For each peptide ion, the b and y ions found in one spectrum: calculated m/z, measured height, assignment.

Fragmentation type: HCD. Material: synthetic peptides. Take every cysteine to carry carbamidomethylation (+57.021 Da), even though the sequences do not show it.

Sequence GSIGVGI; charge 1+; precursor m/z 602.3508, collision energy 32
peak 132.102 / 90 = y1
peak 145.061 / 30 = b2
peak 189.123 / 530 = y2
peak 258.145 / 110 = b3
peak 288.192 / 160 = y3
peak 315.166 / 1000 = b4
peak 345.213 / 140 = y4
peak 414.235 / 180 = b5
peak 458.297 / 140 = y5
peak 471.256 / 50 = b6

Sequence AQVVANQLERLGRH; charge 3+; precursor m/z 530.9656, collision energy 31
peak 156.077 / 1000 = y1
peak 200.103 / 450 = b2
peak 299.171 / 120 = b3
peak 312.178 / 70 = y2
peak 369.199 / 30 = y3
peak 398.240 / 20 = b4
peak 440.759 / 20 = y7++
peak 504.789 / 90 = y8++
peak 561.810 / 90 = y9++
peak 597.329 / 350 = y10++
peak 646.863 / 700 = y11++
peak 696.397 / 1000 = y12++
peak 760.426 / 490 = y13++
peak 880.511 / 60 = y7
peak 1008.570 / 60 = y8
peak 1122.613 / 50 = y9
peak 1193.650 / 60 = y10
peak 1292.718 / 20 = y11

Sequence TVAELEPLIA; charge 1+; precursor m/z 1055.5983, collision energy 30
peak 201.123 / 270 = b2
peak 203.139 / 280 = y2
peak 272.160 / 190 = b3
peak 401.203 / 760 = b4
peak 413.276 / 1000 = y4
peak 514.287 / 320 = b5
peak 643.330 / 260 = b6
peak 853.467 / 180 = b8

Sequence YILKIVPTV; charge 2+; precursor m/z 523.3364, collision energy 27
peak 118.086 / 190 = y1
peak 219.134 / 130 = y2
peak 277.155 / 380 = b2
peak 316.187 / 580 = y3
peak 365.747 / 20 = b6++
peak 390.239 / 60 = b3
peak 414.273 / 100 = b7++
peak 415.255 / 100 = y4
peak 464.797 / 40 = b8++
peak 518.334 / 50 = b4
peak 631.418 / 180 = b5
peak 656.434 / 120 = y6
peak 730.486 / 690 = b6
peak 769.518 / 1000 = y7
peak 827.539 / 50 = b7
peak 882.602 / 80 = y8
peak 928.587 / 240 = b8

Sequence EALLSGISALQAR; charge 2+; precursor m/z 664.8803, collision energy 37
peak 175.119 / 100 = y1
peak 201.087 / 650 = b2
peak 246.156 / 60 = y2
peak 314.171 / 300 = b3
peak 374.215 / 50 = y3
peak 427.255 / 20 = b4
peak 487.299 / 70 = y4
peak 558.336 / 100 = y5
peak 571.309 / 20 = b6
peak 645.368 / 430 = y6
peak 758.452 / 110 = y7
peak 815.473 / 460 = y8
peak 902.505 / 1000 = y9
peak 1015.589 / 330 = y10
peak 1128.674 / 50 = y11